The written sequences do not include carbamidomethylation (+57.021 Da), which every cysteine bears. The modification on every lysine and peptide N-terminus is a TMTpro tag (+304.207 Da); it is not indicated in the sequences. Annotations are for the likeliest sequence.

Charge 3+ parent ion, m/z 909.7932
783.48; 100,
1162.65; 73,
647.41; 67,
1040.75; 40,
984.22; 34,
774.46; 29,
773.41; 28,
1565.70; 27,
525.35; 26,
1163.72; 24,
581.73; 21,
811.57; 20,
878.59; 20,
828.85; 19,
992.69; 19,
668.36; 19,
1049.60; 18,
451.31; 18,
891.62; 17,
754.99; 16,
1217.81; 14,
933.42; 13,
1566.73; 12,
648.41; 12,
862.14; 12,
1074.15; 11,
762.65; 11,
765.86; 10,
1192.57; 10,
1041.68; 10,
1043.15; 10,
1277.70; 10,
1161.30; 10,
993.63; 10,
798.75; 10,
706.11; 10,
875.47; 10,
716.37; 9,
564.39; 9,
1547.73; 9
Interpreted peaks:
| m/z | ion |
|---|---|
| 783.48 | y14^2 |
| 1162.65 | b9 |
| 774.46 | y14-H2O^2 |
| 773.41 | y7 |
| 1565.70 | y14 |
| 525.35 | b8^2 |
| 1163.72 | b9 isotope |
| 878.59 | b5 |
| 992.69 | b7 |
| 668.36 | b3 |
| 1049.60 | b8 |
| 1217.81 | b21-H2O^2 |
| 933.42 | y8 |
| 1566.73 | y14 isotope |
| 1192.57 | y11 |
| 1161.30 | b20-H2O^2 |
| 993.63 | b7 isotope |
| 716.37 | y6 |
Likeliest peptide: LSYPLGGGLPFEDGSCGPETLTR (probable)
Modifications: only the fixed ones
Calculated monoisotopic mass: 2726.3546 Da
Precursor mass error: +1.2 ppm
Bonds covered: 9 of 22
Residues whose order the peaks leave open: L1-Y3, P4-L5, P10-E12, D13-S15, P18-R23

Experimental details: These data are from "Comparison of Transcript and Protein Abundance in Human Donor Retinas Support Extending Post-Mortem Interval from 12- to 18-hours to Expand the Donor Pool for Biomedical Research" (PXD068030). Species: Homo sapiens. Conditions of this sample: material: retina (macular punch inferior to fovea); mixed in multiplex: post-mortem interval 12 h and 18 h, 7 donors; fraction: high pH fraction 27% acetonitrile. The digest was prepared with trypsin. Instrument = Orbitrap Eclipse; fragmentation = CID. Fragments were measured at unit resolution, so match them within 0.5 m/z.